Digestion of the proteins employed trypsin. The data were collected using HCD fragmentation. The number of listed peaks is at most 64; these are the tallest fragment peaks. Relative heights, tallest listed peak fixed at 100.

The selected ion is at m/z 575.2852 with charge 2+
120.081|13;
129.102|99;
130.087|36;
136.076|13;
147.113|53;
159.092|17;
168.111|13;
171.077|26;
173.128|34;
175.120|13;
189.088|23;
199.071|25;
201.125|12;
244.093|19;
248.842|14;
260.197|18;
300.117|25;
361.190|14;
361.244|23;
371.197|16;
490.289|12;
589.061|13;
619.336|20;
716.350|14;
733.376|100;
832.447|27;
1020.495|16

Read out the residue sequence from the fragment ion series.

Precursor m/z 575.2852 at 2+ works out to 1148.556 Da neutral mass.

Beginning at water plus a proton (19.018), read the y ions from the C-terminus:
y1 147.113: +128.095 = K
y2 260.197: +113.084 = L/I
y3 361.244: +101.047 = T
y4 490.289: +129.045 = E
y5 619.336: +129.047 = E
y6 733.376: +114.040 = N
y7 832.447: +99.071 = V
Subtract the last y ion from the whole peptide (MH+): 317.12 = a gap (could be M + W, in either order)

From these steps alone: <317.12>VNEETLK. Each L may be isoleucine.

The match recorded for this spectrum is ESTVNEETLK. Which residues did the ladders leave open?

Gap 317.12 -> EST (317.122)
Whole peptide: calculated 1148.556 Da, measured 1148.556.

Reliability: high
Peak identities: 147.113 y(1)+, 260.197 y(2)+, 361.244 y(3)+, 490.289 y(4)+, 619.336 y(5)+, 733.376 y(6)+, 832.447 y(7)+, 129.102 y(1)-H2O+, 130.087 y(1)-NH3+, 716.350 y(6)-NH3+, 199.071 b(2)-H2O+, 300.117 b(3)-H2O+, 189.088 a(2)+, 173.128 TV-CO internal, 201.125 TV internal, 244.093 NE internal